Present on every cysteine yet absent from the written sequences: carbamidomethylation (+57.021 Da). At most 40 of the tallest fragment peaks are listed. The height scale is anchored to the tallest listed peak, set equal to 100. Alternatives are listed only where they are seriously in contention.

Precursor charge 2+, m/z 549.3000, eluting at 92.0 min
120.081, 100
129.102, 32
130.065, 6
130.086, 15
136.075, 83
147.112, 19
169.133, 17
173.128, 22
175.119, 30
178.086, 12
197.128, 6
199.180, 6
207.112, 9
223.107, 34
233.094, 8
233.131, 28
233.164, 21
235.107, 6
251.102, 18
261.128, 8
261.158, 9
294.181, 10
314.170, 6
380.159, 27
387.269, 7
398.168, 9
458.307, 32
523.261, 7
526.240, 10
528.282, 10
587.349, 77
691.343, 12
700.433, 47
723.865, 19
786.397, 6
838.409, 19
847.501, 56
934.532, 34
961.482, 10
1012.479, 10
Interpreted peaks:
120.081 immonium F
136.075 immonium Y
587.349 y5
847.501 y7
700.433 y6
223.107 a2
934.532 y8
458.307 y4
175.119 y1
380.159 b3-H2O
233.164 FI-CO internal
251.102 b2
294.181 y5(2+)
398.168 b3
261.158 FI internal
207.112 SF-CO internal
233.094 b2-H2O
387.269 y3
235.107 SF internal
314.170 IQ[+0.9840]A internal
Match: YSFIQ[+0.9840]ALVR
Confidence: 99%
Next best: -
PTMs: deamidation on Q5; Calculated monoisotopic mass: 1096.5917 Da; Precursor mass error: -5.7 ppm; Bond coverage: 7 of 8; Protein match: Nuclear pore complex protein Nup205 (NUP205, Q92621); Protein's organism: Homo sapiens; Residues whose order the peaks leave open: L7-V8

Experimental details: Sample: Homo sapiens. Conditions of this sample: run type: fraction series; strain: HEK293; material: cells; dose: 1 mg peptide; fraction: 06. The proteins underwent trypsin digestion. Which fragmentation method? HCD.